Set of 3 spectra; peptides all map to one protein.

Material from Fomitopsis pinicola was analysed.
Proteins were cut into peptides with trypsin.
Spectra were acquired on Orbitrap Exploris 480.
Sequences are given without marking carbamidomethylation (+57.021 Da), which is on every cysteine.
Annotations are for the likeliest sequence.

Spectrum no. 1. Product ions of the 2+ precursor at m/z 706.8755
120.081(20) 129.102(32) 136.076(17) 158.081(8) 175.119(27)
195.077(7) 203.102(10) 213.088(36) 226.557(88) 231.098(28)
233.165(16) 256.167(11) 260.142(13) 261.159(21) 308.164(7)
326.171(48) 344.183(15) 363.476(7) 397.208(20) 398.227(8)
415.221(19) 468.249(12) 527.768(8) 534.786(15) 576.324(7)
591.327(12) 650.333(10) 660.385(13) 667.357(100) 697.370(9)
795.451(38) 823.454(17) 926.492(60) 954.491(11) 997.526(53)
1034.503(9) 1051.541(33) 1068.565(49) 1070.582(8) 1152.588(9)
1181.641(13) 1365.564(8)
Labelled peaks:
m/z 120.081: immonium F
m/z 136.076: immonium Y
m/z 175.119: y1
m/z 233.165: a2
m/z 261.159: b2
m/z 650.333: y10²⁺
m/z 660.385: y5
m/z 823.454: y6
m/z 954.491: y7
m/z 1051.541: y8
m/z 1152.588: y9
Top candidate: LFTPMYLVICR
Probability correct: 0.99
Alternatives: none close

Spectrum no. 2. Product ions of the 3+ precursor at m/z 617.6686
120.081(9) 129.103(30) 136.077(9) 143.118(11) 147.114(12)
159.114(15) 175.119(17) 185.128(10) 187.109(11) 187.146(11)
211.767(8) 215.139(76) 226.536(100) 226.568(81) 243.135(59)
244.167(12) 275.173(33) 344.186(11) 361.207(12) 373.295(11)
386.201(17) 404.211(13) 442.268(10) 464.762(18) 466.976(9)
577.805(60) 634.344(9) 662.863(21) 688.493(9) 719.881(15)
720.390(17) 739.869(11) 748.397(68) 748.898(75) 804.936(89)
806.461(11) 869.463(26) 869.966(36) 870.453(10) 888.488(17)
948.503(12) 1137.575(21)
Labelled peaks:
m/z 175.119: y1
m/z 215.139: a2
m/z 243.135: b2
m/z 464.762: y8²⁺
m/z 577.805: y10²⁺
m/z 634.344: y11²⁺
m/z 662.863: y12²⁺
m/z 719.881: y13²⁺
m/z 748.397: y14²⁺
m/z 748.898: y14²⁺+i
m/z 804.936: y15²⁺
m/z 869.463: y16²⁺
m/z 869.966: y16²⁺+i
m/z 1137.575: y10-NH3
Top candidate: IELGNGIPEMRPIGQAR
Probability correct: 0.99
Alternatives: none close

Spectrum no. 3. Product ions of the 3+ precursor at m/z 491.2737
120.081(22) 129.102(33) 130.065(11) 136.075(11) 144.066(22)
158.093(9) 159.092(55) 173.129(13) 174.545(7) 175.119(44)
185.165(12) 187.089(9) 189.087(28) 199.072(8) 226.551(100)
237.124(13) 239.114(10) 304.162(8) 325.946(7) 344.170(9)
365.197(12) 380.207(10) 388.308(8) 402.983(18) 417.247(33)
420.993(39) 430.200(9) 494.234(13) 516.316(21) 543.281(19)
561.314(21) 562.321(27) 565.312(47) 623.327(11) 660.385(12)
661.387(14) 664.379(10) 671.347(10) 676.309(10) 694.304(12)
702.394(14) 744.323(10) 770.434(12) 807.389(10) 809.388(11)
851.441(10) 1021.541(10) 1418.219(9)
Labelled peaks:
m/z 136.075: immonium Y
m/z 158.093: y1-NH3
m/z 159.092: immonium W
m/z 175.119: y1
m/z 185.165: a2
m/z 304.162: y2
m/z 417.247: y3
m/z 516.316: y4
m/z 671.347: b6
m/z 702.394: y5
m/z 1021.541: y8
Top candidate: LVTHYGVWVLER
Probability correct: 0.99
Alternatives: none close

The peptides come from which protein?
SAM-dependent methyltransferase Erg6/SMT-type domain-containing protein (FOMPIDRAFT_1023699, S8FQH6, Fomitopsis schrenkii).

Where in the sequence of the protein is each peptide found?
IELGNGIPEMRPIGQAR (220-236), LVTHYGVWVLER (290-301), LFTPMYLVICR (331-341).

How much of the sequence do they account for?
Of 346 residues, they cover 40 (12%).